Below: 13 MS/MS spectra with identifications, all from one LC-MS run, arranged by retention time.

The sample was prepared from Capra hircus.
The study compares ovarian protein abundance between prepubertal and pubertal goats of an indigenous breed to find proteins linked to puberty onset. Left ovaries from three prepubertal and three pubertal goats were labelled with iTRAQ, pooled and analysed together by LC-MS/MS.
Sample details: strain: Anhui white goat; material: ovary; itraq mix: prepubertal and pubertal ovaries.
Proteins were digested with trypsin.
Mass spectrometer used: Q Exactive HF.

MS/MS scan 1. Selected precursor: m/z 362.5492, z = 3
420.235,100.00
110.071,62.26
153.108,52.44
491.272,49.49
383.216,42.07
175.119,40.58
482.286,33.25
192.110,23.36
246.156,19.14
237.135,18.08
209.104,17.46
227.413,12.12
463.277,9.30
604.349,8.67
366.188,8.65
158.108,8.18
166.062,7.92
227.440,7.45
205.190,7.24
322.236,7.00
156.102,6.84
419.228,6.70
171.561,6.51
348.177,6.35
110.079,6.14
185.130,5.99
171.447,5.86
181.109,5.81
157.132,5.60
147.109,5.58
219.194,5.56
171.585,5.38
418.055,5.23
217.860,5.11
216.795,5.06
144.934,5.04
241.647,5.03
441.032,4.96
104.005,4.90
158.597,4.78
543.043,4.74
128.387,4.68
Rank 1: (+304.21)-DALVHAR (confident, 98%)
Elemental formula: C40[13C]7H80N15[15N]O13
Calculated monoisotopic mass: 1084.6296 Da
Precursor mass error: -3.5 ppm
Cleavages seen: 6 of 6
Order not shown by the fragments: none
Identified fragments: 175.119 [y1], 246.156 [y2], 383.216 [y3], 192.110 [y3 2+], 482.286 [y4], 241.647 [y4 2+], 420.235 [b1], 491.272 [b2], 604.349 [b3], 366.188 [y3-NH3], 463.277 [a2], 157.132 [int. AL-CO], 181.109 [int. HA-CO], 185.130 [int. AL], 209.104 [int. HA], 237.135 [int. VH], 110.071 [H immonium]

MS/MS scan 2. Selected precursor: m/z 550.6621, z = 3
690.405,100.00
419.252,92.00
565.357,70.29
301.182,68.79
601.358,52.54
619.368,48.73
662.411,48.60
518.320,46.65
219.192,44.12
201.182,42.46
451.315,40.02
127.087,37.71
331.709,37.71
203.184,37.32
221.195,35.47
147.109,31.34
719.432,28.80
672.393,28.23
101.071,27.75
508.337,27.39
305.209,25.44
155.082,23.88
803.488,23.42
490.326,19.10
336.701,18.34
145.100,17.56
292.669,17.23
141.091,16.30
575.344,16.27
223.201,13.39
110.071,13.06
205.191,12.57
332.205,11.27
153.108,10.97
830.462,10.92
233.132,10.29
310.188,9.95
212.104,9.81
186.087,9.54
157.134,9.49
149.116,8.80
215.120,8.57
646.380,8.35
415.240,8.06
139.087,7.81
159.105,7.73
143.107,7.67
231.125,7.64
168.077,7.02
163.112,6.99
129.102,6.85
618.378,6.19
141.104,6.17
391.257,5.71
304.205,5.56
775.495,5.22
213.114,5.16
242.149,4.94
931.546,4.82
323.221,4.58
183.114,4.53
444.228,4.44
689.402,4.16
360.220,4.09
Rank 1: (+304.21)-NVTAIQGPGGK(+304.21) (confident, 99%)
Elemental formula: C58[13C]14H124N20[15N]2O21
Calculated monoisotopic mass: 1648.9722 Da
Precursor mass error: -4.7 ppm
Cleavages seen: 10 of 10
Order not shown by the fragments: none
Identified fragments: 451.315 [y1], 508.337 [y2], 565.357 [y3], 662.411 [y4], 331.709 [y4 2+], 719.432 [y5], 360.220 [y5 2+], 419.252 [b1], 518.320 [b2], 619.368 [b3], 690.405 [b4], 803.488 [b5], 931.546 [b6], 830.462 [y6-NH3], 601.358 [b3-H2O], 672.393 [b4-H2O], 391.257 [a1], 490.326 [a2], 775.495 [a5], 127.087 [int. GP-CO], 155.082 [int. GP], 186.087 [int. QG], 212.104 [int. GPG], 242.149 [int. IQ], 101.071 [Q immonium], 305.209 [tag ion]

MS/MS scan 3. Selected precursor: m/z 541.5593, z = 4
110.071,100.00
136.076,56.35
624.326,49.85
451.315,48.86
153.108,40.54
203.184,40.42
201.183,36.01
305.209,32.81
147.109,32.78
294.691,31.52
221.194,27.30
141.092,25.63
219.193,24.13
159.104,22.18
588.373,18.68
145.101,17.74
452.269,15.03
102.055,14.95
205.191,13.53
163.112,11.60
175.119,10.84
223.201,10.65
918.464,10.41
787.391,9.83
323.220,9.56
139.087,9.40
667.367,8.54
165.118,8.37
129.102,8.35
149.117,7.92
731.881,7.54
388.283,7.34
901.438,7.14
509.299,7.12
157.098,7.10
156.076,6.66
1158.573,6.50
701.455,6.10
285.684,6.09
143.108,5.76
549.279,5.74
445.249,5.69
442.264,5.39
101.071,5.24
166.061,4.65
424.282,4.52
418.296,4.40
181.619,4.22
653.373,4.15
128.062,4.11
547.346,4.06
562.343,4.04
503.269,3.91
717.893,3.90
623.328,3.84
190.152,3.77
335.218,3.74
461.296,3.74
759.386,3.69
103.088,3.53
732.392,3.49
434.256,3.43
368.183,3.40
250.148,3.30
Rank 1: (+304.21)-FGDYNK(+304.21)ELHK(+304.21) (confident, 99%)
Elemental formula: C78[13C]21H155N24[15N]3O26
Calculated monoisotopic mass: 2162.2252 Da
Precursor mass error: -7.9 ppm
Cleavages seen: 8 of 9
Order not shown by the fragments: F1-G2
Identified fragments: 451.315 [y1], 588.373 [y2], 294.691 [y2 2+], 701.455 [y3], 509.299 [b2], 624.326 [b3], 787.391 [b4], 901.438 [b5], 667.367 [b6 2+], 424.282 [a1], 102.055 [E immonium], 110.071 [H immonium], 136.076 [Y immonium], 305.209 [tag ion]

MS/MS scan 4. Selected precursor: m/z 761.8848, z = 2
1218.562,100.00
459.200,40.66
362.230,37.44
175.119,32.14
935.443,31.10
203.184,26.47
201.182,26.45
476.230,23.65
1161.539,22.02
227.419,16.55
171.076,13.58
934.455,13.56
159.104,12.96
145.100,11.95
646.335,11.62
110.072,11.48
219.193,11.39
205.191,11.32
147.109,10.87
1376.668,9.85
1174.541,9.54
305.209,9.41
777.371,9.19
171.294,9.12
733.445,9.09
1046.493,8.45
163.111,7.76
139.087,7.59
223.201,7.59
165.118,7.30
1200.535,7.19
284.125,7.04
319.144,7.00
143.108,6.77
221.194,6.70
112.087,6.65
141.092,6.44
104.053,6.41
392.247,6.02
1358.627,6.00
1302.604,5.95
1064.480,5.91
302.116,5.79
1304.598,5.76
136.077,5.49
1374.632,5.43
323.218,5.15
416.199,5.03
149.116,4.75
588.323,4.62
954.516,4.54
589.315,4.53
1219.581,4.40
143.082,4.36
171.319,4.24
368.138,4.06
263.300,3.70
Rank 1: (+304.21)-GPEGTMGLPGM(+15.99)R (confident, 99%)
Elemental formula: C56[13C]7H107N18[15N]O20S2
Calculated monoisotopic mass: 1521.7586 Da
Precursor mass error: -2.4 ppm
Cleavages seen: 8 of 11
Order not shown by the fragments: G4-T5, P9-M11
Identified fragments: 175.119 [y1], 476.230 [y4], 589.315 [y5], 646.335 [y6], 777.371 [y7], 935.443 [y9], 1064.480 [y10], 1161.539 [y11], 362.230 [b1], 588.323 [b3], 934.455 [b7], 459.200 [y4-NH3], 1046.493 [y10-H2O], 284.125 [int. PEG], 302.116 [int. PGM(+15.99)], 104.053 [M immonium], 112.087 [R-NH3 immonium]

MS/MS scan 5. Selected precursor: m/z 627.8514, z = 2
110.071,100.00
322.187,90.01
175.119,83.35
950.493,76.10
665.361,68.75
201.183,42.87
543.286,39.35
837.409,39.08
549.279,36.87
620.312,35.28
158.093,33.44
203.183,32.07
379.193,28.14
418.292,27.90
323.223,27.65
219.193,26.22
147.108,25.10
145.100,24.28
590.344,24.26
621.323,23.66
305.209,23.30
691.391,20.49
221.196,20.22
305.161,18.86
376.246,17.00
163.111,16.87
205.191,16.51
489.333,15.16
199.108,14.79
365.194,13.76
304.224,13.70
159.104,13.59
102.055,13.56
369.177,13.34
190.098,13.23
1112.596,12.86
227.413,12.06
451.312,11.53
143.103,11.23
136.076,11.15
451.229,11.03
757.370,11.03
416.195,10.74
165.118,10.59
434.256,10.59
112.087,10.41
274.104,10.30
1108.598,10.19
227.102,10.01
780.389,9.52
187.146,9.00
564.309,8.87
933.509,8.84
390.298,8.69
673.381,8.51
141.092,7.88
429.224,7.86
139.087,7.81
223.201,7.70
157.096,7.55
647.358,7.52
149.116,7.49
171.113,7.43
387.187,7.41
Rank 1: (+304.21)-IGDTIEFR (confident, 99%)
Elemental formula: C49[13C]7H91N14[15N]O17
Calculated monoisotopic mass: 1253.6923 Da
Precursor mass error: -3.2 ppm
Cleavages seen: 7 of 7
Order not shown by the fragments: none
Identified fragments: 175.119 [y1], 322.187 [y2], 451.229 [y3], 564.309 [y4], 665.361 [y5], 780.389 [y6], 837.409 [y7], 418.292 [b1], 590.344 [b3], 691.391 [b4], 933.509 [b6], 158.093 [y1-NH3], 305.161 [y2-NH3], 673.381 [b4-H2O], 390.298 [a1], 274.104 [int. GDT], 387.187 [int. GDTI], 102.055 [E immonium], 112.087 [R-NH3 immonium]

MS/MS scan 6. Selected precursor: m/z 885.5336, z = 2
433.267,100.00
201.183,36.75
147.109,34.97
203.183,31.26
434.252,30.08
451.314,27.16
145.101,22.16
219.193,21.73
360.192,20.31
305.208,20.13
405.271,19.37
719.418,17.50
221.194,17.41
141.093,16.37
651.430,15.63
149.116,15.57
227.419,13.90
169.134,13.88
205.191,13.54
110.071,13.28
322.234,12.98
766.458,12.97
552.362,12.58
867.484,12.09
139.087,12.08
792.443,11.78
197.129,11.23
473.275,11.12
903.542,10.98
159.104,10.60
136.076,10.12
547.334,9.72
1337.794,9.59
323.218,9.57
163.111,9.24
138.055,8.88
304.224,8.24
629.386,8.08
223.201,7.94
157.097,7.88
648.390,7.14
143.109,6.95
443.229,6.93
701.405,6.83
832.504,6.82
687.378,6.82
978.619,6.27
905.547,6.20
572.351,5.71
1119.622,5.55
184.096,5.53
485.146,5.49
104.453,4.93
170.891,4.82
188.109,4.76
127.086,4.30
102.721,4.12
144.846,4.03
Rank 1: (+304.21)-QPVYIVDVTK(+304.21) (confident, 99%)
Elemental formula: C68[13C]14H136N18[15N]2O22
Calculated monoisotopic mass: 1769.0548 Da
Precursor mass error: -1.2 ppm
Cleavages seen: 8 of 9
Order not shown by the fragments: P2-V3
Identified fragments: 451.314 [y1], 552.362 [y2], 651.430 [y3], 766.458 [y4], 978.619 [y6], 1337.794 [y9], 433.267 [b1], 629.386 [b3], 792.443 [b4], 905.547 [b5], 1119.622 [b7], 405.271 [a1], 360.192 [int. PVY], 473.275 [int. PVYI], 136.076 [Y immonium], 305.208 [tag ion]
Probable second peptide in the scan: (+304.21)-EITALAPSTMK(+304.21), charge 2, m/z 885.52; its peaks: 547.334 [b2], 719.418 [b4], 832.504 [b5], 867.484 [y5], 903.542 [b6]

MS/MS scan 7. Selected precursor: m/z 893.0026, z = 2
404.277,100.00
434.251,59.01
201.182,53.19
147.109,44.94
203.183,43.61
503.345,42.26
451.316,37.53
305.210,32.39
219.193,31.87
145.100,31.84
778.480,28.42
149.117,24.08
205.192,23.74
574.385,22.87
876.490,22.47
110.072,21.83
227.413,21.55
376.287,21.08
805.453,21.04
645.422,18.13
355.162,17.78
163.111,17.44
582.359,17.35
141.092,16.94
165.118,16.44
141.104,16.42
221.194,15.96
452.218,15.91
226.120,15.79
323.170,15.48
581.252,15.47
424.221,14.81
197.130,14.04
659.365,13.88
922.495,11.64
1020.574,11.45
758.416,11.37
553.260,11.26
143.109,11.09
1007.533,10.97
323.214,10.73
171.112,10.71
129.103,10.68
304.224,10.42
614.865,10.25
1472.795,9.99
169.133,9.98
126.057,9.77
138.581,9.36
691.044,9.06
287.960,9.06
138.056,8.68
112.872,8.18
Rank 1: (+304.21)-VVAAC(+57.02)AMPVMK(+304.21) (confident, 99%)
Elemental formula: C64[13C]14H137N19[15N]2O19S3
Calculated monoisotopic mass: 1783.9972 Da
Precursor mass error: -3.7 ppm
Cleavages seen: 9 of 10
Order not shown by the fragments: P8-V9
Identified fragments: 451.316 [y1], 582.359 [y2], 778.480 [y4], 404.277 [b1], 503.345 [b2], 574.385 [b3], 645.422 [b4], 805.453 [b5], 876.490 [b6], 1007.533 [b7], 376.287 [a1], 305.210 [tag ion]

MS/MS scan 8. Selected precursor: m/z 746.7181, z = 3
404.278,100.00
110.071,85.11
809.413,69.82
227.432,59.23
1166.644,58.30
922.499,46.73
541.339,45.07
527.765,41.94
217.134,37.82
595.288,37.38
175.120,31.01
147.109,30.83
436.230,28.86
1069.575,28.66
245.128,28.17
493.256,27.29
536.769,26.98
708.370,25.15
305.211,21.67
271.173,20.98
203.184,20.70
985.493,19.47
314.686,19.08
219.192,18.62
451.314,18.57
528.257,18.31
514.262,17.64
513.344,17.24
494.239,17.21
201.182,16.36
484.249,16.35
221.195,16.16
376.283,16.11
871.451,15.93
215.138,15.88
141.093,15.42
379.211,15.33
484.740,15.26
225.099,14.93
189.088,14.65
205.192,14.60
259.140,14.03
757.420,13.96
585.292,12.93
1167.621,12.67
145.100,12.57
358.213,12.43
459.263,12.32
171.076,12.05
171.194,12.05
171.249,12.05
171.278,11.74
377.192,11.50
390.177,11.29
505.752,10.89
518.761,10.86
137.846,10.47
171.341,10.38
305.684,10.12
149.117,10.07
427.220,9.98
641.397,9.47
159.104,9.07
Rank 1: (+304.21)-VHSENNSPFLTITSMTR (confident, 99%)
Elemental formula: C89[13C]7H156N27[15N]O31S
Calculated monoisotopic mass: 2237.1417 Da
Precursor mass error: -4.1 ppm
Cleavages seen: 14 of 16
Order not shown by the fragments: S14-T16
Identified fragments: 175.120 [y1], 494.239 [y4], 595.288 [y5], 708.370 [y6], 809.413 [y7], 922.499 [y8], 1069.575 [y9], 1166.644 [y10], 404.278 [b1], 541.339 [b2], 271.173 [b2 2+], 314.686 [b3 2+], 757.420 [b4], 379.211 [b4 2+], 871.451 [b5], 436.230 [b5 2+], 985.493 [b6], 493.256 [b6 2+], 536.769 [b7 2+], 585.292 [b8 2+], 259.140 [y2-NH3], 390.177 [y3-NH3], 305.684 [b3-H2O 2+], 427.220 [b5-H2O 2+], 484.249 [b6-H2O 2+], 484.740 [b6-NH3 2+], 527.765 [b7-H2O 2+], 528.257 [b7-NH3 2+], 376.283 [a1], 513.344 [a2], 171.076 [int. TS-H2O], 189.088 [int. TS], 215.138 [int. LT], 217.134 [int. PF-CO], 225.099 [int. HS], 245.128 [int. PF], 358.213 [int. PFL], 459.263 [int. PFLT], 110.071 [H immonium], 305.211 [tag ion]

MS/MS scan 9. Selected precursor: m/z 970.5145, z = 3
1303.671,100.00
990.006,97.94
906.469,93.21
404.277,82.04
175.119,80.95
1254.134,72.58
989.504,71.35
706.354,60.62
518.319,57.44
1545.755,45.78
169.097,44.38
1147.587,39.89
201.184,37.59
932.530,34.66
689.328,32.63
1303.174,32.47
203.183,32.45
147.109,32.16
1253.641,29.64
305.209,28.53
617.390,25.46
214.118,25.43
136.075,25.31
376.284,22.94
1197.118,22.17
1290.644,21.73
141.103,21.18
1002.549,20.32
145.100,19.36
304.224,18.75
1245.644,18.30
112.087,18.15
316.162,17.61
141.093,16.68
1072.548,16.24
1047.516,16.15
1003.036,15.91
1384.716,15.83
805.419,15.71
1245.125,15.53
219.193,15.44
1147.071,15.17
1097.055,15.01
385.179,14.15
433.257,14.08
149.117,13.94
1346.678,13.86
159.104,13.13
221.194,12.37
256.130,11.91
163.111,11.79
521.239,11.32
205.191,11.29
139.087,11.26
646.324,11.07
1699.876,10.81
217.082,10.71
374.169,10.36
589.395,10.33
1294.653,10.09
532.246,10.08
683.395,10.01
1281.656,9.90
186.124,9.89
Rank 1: (+304.21)-VNVTVDYIRPASPATDTVPAFSER (confident, 99%)
Elemental formula: C122[13C]7H205N34[15N]O41
Calculated monoisotopic mass: 2908.5237 Da
Precursor mass error: -0.7 ppm
Cleavages seen: 12 of 23
Order not shown by the fragments: T4-D6, Y7-R9, P10-A11, P13-D16, P19-S22
Identified fragments: 175.119 [y1], 706.354 [y6], 805.419 [y7], 906.469 [y8], 1290.644 [y12], 689.328 [y13 2+], 1545.755 [y15], 989.504 [y18 2+], 1147.071 [y21 2+], 1253.641 [y23 2+], 404.277 [b1], 518.319 [b2], 617.390 [b3], 932.530 [b6], 1002.549 [b16 2+], 1303.671 [b22 2+], 374.169 [y3-NH3], 521.239 [y4-NH3], 1245.125 [y23-NH3 2+], 376.284 [a1], 589.395 [a3], 141.103 [int. PA-CO], 169.097 [int. PA], 186.124 [int. NV-CO], 214.118 [int. NV], 217.082 [int. TD], 256.130 [int. PAS], 316.162 [int. PAF], 433.257 [int. YIR], 112.087 [R-NH3 immonium], 136.075 [Y immonium], 305.209 [tag ion], 990.006 [y18 2+ 13C], 1254.134 [y23 2+ 13C]

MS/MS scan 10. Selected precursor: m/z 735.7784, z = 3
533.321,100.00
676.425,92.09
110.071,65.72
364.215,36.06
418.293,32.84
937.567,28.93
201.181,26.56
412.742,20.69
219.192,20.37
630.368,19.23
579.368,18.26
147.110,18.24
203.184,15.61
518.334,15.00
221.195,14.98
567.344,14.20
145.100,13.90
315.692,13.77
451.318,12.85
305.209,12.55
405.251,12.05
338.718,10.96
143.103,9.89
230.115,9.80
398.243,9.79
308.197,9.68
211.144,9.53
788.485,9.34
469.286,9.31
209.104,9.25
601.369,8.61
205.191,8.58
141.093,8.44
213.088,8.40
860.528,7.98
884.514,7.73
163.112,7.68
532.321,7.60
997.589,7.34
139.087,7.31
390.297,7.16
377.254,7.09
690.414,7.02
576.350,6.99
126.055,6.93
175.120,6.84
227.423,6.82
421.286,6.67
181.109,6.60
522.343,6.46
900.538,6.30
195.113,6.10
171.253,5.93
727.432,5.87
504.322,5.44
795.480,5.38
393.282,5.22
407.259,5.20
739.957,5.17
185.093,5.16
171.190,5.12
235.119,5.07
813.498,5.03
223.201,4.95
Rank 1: (+304.21)-IDPPPLITAVAHPGAK(+304.21) (confident, 99%)
Elemental formula: C88[13C]14H169N25[15N]2O26
Calculated monoisotopic mass: 2204.3142 Da
Precursor mass error: -0.4 ppm
Cleavages seen: 10 of 15
Order not shown by the fragments: P5-L6, I7-V10, G14-A15
Identified fragments: 451.318 [y1], 579.368 [y3], 676.425 [y4], 338.718 [y4 2+], 813.498 [y5], 884.514 [y6], 739.957 [y12 2+], 788.485 [y13 2+], 418.293 [b1], 533.321 [b2], 630.368 [b3], 727.432 [b4], 937.567 [b6], 390.297 [a1], 181.109 [int. AH-CO], 185.093 [int. DP-CO], 195.113 [int. PP], 209.104 [int. AH], 211.144 [int. PL], 213.088 [int. DP], 235.119 [int. HP], 308.197 [int. PPL], 405.251 [int. PPPL], 518.334 [int. PPPLI], 110.071 [H immonium], 305.209 [tag ion]

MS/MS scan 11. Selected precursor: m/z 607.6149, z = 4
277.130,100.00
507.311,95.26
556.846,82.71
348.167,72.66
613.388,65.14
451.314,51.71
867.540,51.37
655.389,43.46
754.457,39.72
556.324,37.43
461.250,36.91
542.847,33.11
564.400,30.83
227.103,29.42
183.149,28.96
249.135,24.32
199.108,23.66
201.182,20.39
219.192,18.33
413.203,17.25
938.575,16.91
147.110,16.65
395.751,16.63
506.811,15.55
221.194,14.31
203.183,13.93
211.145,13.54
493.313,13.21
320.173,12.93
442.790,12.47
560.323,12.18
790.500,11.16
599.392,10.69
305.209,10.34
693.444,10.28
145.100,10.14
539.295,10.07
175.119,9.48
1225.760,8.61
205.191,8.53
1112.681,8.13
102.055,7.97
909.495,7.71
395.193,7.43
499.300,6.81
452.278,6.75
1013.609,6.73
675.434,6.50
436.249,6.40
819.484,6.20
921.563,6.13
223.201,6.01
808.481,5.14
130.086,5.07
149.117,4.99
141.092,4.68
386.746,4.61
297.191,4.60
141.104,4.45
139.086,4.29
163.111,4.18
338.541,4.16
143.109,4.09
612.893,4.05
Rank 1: (+304.21)-FK(+304.21)EVIPISDPELK(+304.21) (confident, 99%)
Elemental formula: C92[13C]21H187N24[15N]3O30
Calculated monoisotopic mass: 2426.4553 Da
Precursor mass error: -10.2 ppm
Cleavages seen: 9 of 12
Order not shown by the fragments: P6-D9
Identified fragments: 451.314 [y1], 564.400 [y2], 693.444 [y3], 790.500 [y4], 395.751 [y4 2+], 452.278 [b1], 442.790 [b2 2+], 1013.609 [b3], 507.311 [b3 2+], 1112.681 [b4], 556.846 [b4 2+], 1225.760 [b5], 613.388 [b5 2+], 819.484 [b9 2+], 675.434 [y3-H2O], 386.746 [y4-H2O 2+], 867.540 [b2-NH3], 413.203 [int. PISD], 102.055 [E immonium], 305.209 [tag ion]

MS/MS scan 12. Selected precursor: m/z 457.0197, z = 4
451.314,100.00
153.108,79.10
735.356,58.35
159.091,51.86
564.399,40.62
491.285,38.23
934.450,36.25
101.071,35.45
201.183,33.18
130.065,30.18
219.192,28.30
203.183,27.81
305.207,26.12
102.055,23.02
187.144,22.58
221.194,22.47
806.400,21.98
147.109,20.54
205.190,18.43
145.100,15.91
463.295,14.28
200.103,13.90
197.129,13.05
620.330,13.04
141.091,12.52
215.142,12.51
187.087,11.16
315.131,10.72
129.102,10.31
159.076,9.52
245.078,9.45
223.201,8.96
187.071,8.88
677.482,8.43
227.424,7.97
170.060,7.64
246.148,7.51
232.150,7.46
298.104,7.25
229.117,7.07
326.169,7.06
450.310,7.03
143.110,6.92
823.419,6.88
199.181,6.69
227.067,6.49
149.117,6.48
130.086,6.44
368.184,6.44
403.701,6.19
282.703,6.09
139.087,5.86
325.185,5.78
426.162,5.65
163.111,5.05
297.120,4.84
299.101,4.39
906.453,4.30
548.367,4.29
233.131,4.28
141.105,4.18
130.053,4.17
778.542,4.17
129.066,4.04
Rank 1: (+304.21)-WEDAQITLLK(+304.21) (confident, 99%)
Elemental formula: C70[13C]14H137N19[15N]2O23
Calculated monoisotopic mass: 1824.0607 Da
Precursor mass error: -6.0 ppm
Cleavages seen: 8 of 9
Order not shown by the fragments: I6-T7
Identified fragments: 451.314 [y1], 564.399 [y2], 282.703 [y2 2+], 677.482 [y3], 491.285 [b1], 620.330 [b2], 735.356 [b3], 806.400 [b4], 934.450 [b5], 463.295 [a1], 906.453 [a5], 101.071 [Q immonium], 102.055 [E immonium], 159.091 [W immonium]

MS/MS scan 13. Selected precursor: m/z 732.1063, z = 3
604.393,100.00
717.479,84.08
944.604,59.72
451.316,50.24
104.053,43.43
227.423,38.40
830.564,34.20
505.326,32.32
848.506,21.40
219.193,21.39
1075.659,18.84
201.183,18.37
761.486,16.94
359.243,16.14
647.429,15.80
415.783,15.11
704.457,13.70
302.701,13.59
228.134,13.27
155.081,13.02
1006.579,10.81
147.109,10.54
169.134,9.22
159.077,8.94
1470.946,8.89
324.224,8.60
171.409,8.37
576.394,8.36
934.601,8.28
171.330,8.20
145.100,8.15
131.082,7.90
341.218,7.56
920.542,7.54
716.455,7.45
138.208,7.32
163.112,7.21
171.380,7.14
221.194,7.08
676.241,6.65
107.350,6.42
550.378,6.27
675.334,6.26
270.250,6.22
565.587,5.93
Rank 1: (+304.21)-SLVILNMISASGGPVK(+304.21) (confident, 99%)
Elemental formula: C84[13C]14H172N24[15N]2O27S
Calculated monoisotopic mass: 2193.3016 Da
Precursor mass error: -2.1 ppm
Cleavages seen: 13 of 15
Order not shown by the fragments: S1-L2, S9-A10
Identified fragments: 451.316 [y1], 550.378 [y2], 647.429 [y3], 324.224 [y3 2+], 704.457 [y4], 761.486 [y5], 848.506 [y6], 1006.579 [y8], 505.326 [b2], 604.393 [b3], 717.479 [b4], 830.564 [b5], 944.604 [b6], 1075.659 [b7], 576.394 [a3], 131.082 [int. SA-CO], 155.081 [int. GP], 159.077 [int. SA], 228.134 [int. LN], 341.218 [int. ILN], 104.053 [M immonium]